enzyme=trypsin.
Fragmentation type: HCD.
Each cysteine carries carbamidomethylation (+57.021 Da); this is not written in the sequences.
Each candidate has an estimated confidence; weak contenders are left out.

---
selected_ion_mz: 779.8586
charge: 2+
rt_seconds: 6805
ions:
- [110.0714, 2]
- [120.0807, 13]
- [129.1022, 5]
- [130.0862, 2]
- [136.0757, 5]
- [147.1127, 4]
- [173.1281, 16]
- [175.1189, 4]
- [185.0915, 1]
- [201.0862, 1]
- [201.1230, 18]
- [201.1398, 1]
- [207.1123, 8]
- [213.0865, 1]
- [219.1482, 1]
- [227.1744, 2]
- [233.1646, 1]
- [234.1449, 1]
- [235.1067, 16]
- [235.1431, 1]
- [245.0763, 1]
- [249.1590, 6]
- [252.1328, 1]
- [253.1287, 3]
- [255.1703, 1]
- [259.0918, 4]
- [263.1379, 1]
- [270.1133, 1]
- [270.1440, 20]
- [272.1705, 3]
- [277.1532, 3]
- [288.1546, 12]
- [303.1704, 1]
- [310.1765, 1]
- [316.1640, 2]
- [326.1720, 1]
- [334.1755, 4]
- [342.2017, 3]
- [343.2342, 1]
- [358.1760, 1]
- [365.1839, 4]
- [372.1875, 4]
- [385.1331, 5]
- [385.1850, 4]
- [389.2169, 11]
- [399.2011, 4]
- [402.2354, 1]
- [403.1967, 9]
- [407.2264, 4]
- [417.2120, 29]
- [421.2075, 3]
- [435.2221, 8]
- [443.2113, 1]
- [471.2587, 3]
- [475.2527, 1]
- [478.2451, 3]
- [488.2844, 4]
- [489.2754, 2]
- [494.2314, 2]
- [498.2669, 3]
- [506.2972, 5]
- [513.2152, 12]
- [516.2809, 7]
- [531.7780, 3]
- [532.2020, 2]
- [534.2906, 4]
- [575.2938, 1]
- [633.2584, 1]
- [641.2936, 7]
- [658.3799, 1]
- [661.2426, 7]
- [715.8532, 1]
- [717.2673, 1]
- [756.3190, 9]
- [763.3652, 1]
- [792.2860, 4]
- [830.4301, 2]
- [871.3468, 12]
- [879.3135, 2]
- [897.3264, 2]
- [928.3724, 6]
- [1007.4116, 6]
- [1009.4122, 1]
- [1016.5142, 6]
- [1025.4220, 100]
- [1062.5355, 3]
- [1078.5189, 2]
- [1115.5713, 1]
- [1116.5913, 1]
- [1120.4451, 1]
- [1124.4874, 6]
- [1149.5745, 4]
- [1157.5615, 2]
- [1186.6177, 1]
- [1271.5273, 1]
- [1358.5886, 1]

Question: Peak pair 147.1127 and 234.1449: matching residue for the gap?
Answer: Gap 87.0322: serine (S), residue mass 87.0320.

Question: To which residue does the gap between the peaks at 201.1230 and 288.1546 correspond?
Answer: A residue mass of 87.0320, that of serine (S), matches the observed gap of 87.0316.

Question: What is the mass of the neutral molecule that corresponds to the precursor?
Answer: 1557.703 Da, i.e. (m/z − 1.00728) × 2.

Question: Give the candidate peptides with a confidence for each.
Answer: SLSFVPGN(+0.98)DFEMSK
Probability: 99%

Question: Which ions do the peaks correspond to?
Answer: 147.1127 (y1 +K), 234.1449 (y2 +S), 365.1839 (y3 +M), 494.2314 (y4 +E), 641.2936 (y5 +F), 756.3190 (y6 +D), 871.3468 (y7 +N(+0.98)), 928.3724 (y8 +G), 1025.4220 (y9 +P), 513.2152 (y9++), 1124.4874 (y10 +V), 1358.5886 (y12 +SF), 201.1230 (b2 +SL), 288.1546 (b3 +S), 435.2221 (b4 +F), 534.2906 (b5 +V), 129.1022 (y1-H2O), 130.0862 (y1-NH3), 1007.4116 (y9-H2O), 270.1440 (b3-H2O), 417.2120 (b4-H2O), 516.2809 (b5-H2O), 173.1281 (a2), 407.2264 (a4), 506.2972 (a5), 207.1123 (int. SF-CO), 235.1067 (int. SF), 316.1640 (int. SFV-H2O), 334.1755 (int. SFV), 385.1331 (int. PGN(+0.98)D), 532.2020 (int. PGN(+0.98)DF), 661.2426 (int. PGN(+0.98)DFE), 120.0807 (imm(F))

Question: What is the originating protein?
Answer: AT-rich interactive domain-containing protein 1A (ARID1A, O14497), residues 1990 to 2003.

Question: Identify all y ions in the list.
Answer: y1, y2, y3, y4, y5, y6, y7, y8, y9, y10 and y12.